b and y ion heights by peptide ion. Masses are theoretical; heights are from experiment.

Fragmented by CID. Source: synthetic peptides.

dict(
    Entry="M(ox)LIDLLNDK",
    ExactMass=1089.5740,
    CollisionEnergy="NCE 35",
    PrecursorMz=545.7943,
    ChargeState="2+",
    productMz=[261.127, 262.140, 359.193, 374.211, 376.183, 415.735, 489.267, 602.351, 715.406, 717.378, 829.449, 830.462, 943.546, 944.476],
    h=[36, 8, 3, 47, 21, 2, 33, 25, 9, 99, 3, 100, 5, 5],
    annotation=["b2", "y2", "y6(2+)", "b3", "y3", "y7(2+)", "y4", "y5", "b6", "y6", "b7", "y7", "y8", "b8"]
)

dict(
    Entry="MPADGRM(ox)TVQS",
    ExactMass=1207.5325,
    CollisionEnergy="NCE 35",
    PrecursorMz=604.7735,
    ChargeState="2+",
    productMz=[229.101, 234.108, 300.138, 333.177, 397.695, 415.165, 434.225, 438.689, 455.208, 472.186, 488.223, 490.727, 539.253, 552.252, 581.260, 737.361, 775.323, 794.383, 876.370, 909.409, 975.439, 980.447, 1077.499],
    h=[2, 6, 7, 2, 2, 11, 2, 5, 3, 5, 11, 5, 57, 100, 6, 2, 3, 12, 6, 9, 43, 10, 5],
    annotation=["b2", "y2", "b3", "y3", "y7(2+)", "b4", "y4", "b8(2+)", "y8(2+)", "b5", "b9(2+)", "y9(2+)", "y10(2+)", "b10(2+)", "y5", "y6", "b7", "y7", "b8", "y8", "b9", "y9", "y10"]
)

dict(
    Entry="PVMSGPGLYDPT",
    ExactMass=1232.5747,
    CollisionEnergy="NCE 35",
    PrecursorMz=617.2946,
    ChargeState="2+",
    productMz=[217.118, 328.169, 332.145, 415.201, 472.222, 495.209, 569.275, 608.293, 626.297, 739.381, 762.367, 819.388, 902.444, 906.420, 1017.471, 1114.524],
    h=[9, 2, 11, 4, 4, 11, 4, 100, 4, 15, 2, 4, 23, 6, 19, 4],
    annotation=["y2", "b3", "y3", "b4", "b5", "y4", "b6", "y5", "b7", "b8", "y7", "y8", "b9", "y9", "b10", "b11"]
)

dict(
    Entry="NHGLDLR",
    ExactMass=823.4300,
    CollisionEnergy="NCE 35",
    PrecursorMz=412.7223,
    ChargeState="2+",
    productMz=[175.119, 252.109, 288.203, 309.131, 355.701, 403.230, 516.314, 537.242, 573.336],
    h=[1, 19, 100, 2, 8, 6, 2, 69, 29],
    annotation=["y1", "b2", "y2", "b3", "y6(2+)", "y3", "y4", "b5", "y5"]
)

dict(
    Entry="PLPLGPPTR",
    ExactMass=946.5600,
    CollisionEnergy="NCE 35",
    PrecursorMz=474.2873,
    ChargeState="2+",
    productMz=[211.144, 308.197, 369.219, 421.281, 425.761, 470.272, 527.294, 640.378, 737.430],
    h=[16, 1, 100, 5, 3, 2, 13, 4, 62],
    annotation=["b2", "b3", "y7(2+)", "b4", "y8(2+)", "y4", "y5", "y6", "y7"]
)

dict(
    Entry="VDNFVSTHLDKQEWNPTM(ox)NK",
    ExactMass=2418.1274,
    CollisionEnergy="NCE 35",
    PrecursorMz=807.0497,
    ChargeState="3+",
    productMz=[261.156, 329.146, 408.191, 450.714, 453.711, 476.214, 507.256, 509.239, 518.232, 564.770, 575.282, 582.261, 606.292, 628.817, 646.309, 662.314, 692.846, 703.822, 720.334, 757.368, 760.364, 763.362, 828.894, 850.407, 879.417, 900.421, 906.414, 907.429, 922.933, 955.955, 972.468, 1006.479, 1013.505, 1035.456, 1046.002, 1079.997, 1103.023, 1128.532, 1137.018, 1160.537, 1163.515, 1256.627, 1291.610, 1406.637, 1513.728, 1699.807],
    h=[3, 8, 4, 2, 2, 14, 2, 6, 2, 1, 9, 4, 48, 6, 18, 5, 10, 10, 34, 45, 14, 15, 14, 20, 17, 9, 36, 51, 100, 4, 78, 5, 9, 15, 22, 6, 23, 23, 9, 16, 7, 8, 3, 2, 1, 1],
    annotation=["y2", "b3", "y3", "b8(2+)", "y7(2+)", "b4", "b9(2+)", "y4", "y8(2+)", "b10(2+)", "b5", "y9(2+)", "y5", "b11(2+)", "y10(2+)", "b6", "b12(2+)", "y11(2+)", "y6", "b13(2+)", "y12(2+)", "b7", "y13(2+)", "b14(2+)", "y14(2+)", "b8", "y7", "b15(2+)", "y15(2+)", "b16(2+)", "y16(2+)", "b17(2+)", "b9", "y8", "y17(2+)", "b18(2+)", "y18(2+)", "b10", "b19(2+)", "y19(2+)", "y9", "b11", "y10", "y11", "b13", "b14"]
)

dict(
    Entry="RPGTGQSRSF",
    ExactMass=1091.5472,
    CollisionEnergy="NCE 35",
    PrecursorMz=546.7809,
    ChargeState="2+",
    productMz=[166.086, 253.118, 254.161, 409.219, 412.230, 420.725, 464.241, 469.252, 496.251, 597.310, 681.331, 684.342, 782.379, 839.401, 840.443, 936.453],
    h=[8, 16, 32, 4, 36, 100, 60, 40, 8, 24, 8, 20, 8, 36, 12, 84],
    annotation=["y1", "y2", "b2", "y3", "b4", "b8(2+)", "b9(2+)", "b5", "y4", "b6", "y6", "b7", "y7", "y8", "b8", "y9"]
)

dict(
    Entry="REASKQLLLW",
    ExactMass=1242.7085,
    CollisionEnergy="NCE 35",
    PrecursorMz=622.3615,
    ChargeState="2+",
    productMz=[205.097, 286.151, 318.181, 350.690, 357.188, 407.233, 431.265, 444.220, 463.775, 479.790, 520.317, 544.349, 572.315, 672.408, 700.374, 813.458, 926.542, 1039.626],
    h=[36, 2, 52, 1, 4, 10, 3, 7, 24, 1, 69, 2, 9, 1, 6, 15, 78, 100],
    annotation=["y1", "b2", "y2", "b6(2+)", "b3", "b7(2+)", "y3", "b4", "b8(2+)", "y8(2+)", "b9(2+)", "y4", "b5", "y5", "b6", "b7", "b8", "b9"]
)

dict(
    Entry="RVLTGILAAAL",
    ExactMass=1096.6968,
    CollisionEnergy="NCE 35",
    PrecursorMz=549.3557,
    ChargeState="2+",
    productMz=[203.139, 274.176, 345.213, 369.261, 412.771, 448.290, 458.297, 470.309, 483.808, 527.330, 640.414, 729.451, 753.498, 824.535, 895.572, 966.609],
    h=[3, 1, 2, 1, 7, 44, 3, 7, 100, 13, 3, 2, 4, 5, 11, 4],
    annotation=["y2", "y3", "y4", "b3", "b8(2+)", "b9(2+)", "y5", "b4", "b10(2+)", "b5", "b6", "y8", "b7", "b8", "b9", "b10"]
)

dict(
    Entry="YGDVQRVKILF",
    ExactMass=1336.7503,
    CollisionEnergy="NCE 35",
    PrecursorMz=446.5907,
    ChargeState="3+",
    productMz=[166.086, 221.092, 279.170, 336.119, 360.177, 388.263, 392.254, 435.187, 452.292, 501.827, 520.349, 530.301, 559.340, 586.843, 587.851, 619.418],
    h=[9, 6, 11, 3, 2, 4, 1, 5, 3, 10, 1, 3, 30, 14, 100, 3],
    annotation=["y1", "b2", "y2", "b3", "b6(2+)", "y6(2+)", "y3", "b4", "y7(2+)", "y8(2+)", "y4", "b9(2+)", "y9(2+)", "b10(2+)", "y10(2+)", "y5"]
)

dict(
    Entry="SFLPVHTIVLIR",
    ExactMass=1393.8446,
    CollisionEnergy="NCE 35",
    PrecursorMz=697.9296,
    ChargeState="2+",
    productMz=[235.108, 288.203, 348.192, 401.287, 426.277, 445.245, 475.811, 500.355, 524.337, 544.313, 554.332, 580.879, 613.440, 654.414, 681.372, 714.487, 782.420, 851.546, 895.504, 950.615, 994.572, 1047.667, 1107.656, 1160.751, 1220.740],
    h=[7, 1, 4, 3, 19, 2, 2, 7, 100, 2, 2, 38, 9, 2, 5, 19, 3, 25, 2, 6, 3, 62, 2, 2, 4],
    annotation=["b2", "y2", "b3", "y3", "y7(2+)", "b4", "y8(2+)", "y4", "y9(2+)", "b5", "b10(2+)", "y10(2+)", "y5", "y11(2+)", "b6", "y6", "b7", "y7", "b8", "y8", "b9", "y9", "b10", "y10", "b11"]
)

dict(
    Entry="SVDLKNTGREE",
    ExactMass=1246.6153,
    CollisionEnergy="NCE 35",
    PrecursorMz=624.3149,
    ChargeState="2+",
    productMz=[187.108, 277.103, 302.135, 408.217, 415.219, 417.209, 433.204, 473.751, 486.267, 490.226, 531.265, 543.314, 550.788, 580.799, 591.273, 657.357, 705.316, 758.404, 815.426, 833.411, 946.495, 971.527, 1061.522],
    h=[4, 1, 46, 2, 12, 10, 3, 53, 9, 17, 50, 4, 20, 3, 32, 8, 100, 4, 3, 40, 12, 3, 16],
    annotation=["b2", "y2", "b3", "b8(2+)", "b4", "y7(2+)", "y3", "y8(2+)", "b9(2+)", "y4", "y9(2+)", "b5", "b10(2+)", "y10(2+)", "y5", "b6", "y6", "b7", "b8", "y7", "y8", "b9", "y9"]
)